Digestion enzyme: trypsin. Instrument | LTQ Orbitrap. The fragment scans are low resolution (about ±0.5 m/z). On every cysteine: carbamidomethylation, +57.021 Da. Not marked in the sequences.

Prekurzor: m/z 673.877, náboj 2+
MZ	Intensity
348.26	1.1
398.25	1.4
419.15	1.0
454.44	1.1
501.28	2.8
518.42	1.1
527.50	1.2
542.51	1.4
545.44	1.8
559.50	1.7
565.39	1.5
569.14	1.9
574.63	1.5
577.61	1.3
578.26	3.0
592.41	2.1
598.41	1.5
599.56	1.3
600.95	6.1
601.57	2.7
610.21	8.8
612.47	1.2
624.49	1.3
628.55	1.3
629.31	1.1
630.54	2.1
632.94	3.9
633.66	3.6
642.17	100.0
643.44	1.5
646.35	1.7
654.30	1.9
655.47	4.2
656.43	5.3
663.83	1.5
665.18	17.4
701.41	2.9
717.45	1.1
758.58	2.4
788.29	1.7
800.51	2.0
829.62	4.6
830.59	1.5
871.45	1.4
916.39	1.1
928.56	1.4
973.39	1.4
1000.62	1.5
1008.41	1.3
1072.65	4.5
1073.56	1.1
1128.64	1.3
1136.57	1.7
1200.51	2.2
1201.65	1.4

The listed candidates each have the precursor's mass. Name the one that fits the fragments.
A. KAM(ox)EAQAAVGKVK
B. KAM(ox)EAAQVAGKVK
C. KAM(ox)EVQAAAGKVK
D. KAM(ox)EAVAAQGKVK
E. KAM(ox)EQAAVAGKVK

KAM(ox)EAVAAQGKVK, labeled D.

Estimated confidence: highly likely
Assignments: y(6) = 630.54, y(7) = 701.41, y(12)++ = 610.21, parent-H2O++ = 665.18